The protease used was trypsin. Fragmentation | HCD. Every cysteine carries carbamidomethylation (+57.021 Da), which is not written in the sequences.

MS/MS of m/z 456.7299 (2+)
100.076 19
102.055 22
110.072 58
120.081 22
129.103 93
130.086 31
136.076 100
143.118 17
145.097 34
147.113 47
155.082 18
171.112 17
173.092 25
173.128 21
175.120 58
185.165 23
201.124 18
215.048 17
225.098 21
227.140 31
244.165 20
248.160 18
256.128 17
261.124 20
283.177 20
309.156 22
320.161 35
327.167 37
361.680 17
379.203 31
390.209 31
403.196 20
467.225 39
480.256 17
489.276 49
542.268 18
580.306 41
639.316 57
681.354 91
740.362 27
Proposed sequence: ATTPYMTK
Assignment confidence: 0.99
Other candidates: n/a
Modifications: none
Formula: C40H65N9O13S
Calculated mass: 911.4423 Da
Precursor mass error: +3.3 ppm
Share of listed intensity explained: 43%
Bond coverage: 6 of 7
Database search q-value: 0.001
Order not shown by the fragments: A1-T2
Assignments: y(1)-H2O = 129.103, y(1)-NH3 = 130.086, immonium Y = 136.076, a(2) = 145.097, y(1) = 147.113, b(2)-H2O = 155.082, b(2) = 173.092, y(2) = 248.160, b(3)-H2O = 256.128, y(5) 2+ = 320.161, y(6)-H2O 2+ = 361.680, y(3) = 379.203, y(4) = 542.268, y(5) = 639.316, y(6) = 740.362